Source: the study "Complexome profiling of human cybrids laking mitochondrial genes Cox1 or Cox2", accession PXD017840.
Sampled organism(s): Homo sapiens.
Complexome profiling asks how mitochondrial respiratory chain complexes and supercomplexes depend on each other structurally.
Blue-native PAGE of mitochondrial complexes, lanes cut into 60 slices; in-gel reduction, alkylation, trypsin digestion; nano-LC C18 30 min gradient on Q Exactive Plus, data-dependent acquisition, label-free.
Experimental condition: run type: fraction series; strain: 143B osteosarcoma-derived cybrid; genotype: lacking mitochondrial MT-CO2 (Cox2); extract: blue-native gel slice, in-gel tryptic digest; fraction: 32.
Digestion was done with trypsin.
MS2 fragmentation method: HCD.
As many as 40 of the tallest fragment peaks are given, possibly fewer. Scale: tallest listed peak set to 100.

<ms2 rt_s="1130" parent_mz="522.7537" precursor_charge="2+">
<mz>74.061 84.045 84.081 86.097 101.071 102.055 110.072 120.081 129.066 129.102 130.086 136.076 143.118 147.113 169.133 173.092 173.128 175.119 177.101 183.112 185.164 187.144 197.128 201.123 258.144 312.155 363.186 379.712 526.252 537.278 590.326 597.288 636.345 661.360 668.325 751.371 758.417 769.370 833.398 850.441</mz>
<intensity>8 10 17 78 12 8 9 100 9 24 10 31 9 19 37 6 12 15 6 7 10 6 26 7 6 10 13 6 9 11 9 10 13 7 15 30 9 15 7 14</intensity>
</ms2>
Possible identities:
1. AGFTAAYSEK	99%
Calculated mass: 1043.4924 Da; Mass error: +0.5 ppm; Intensity explained: 49%; Bonds covered: 7 of 9; Protein's organism: Homo sapiens; Neutral mass: 1043.493 Da; Residues the ladder does not order: A1-G2, S8-E9
Labelled peaks: 120.081 is F immonium, 136.076 is Y immonium, 129.102 is y(1)-H2O, 147.113 is y(1), 84.081 is K-NH3 immonium, 668.325 is y(6), 769.370 is y(7), 363.186 is y(3), 101.071 is a(2), 84.045 is E-H2O immonium, 597.288 is y(5), 130.086 is y(1)-NH3, 129.066 is b(2), 526.252 is y(4), 102.055 is E immonium, 74.061 is T immonium, 173.092 is TA internal, 258.144 is y(2)-H2O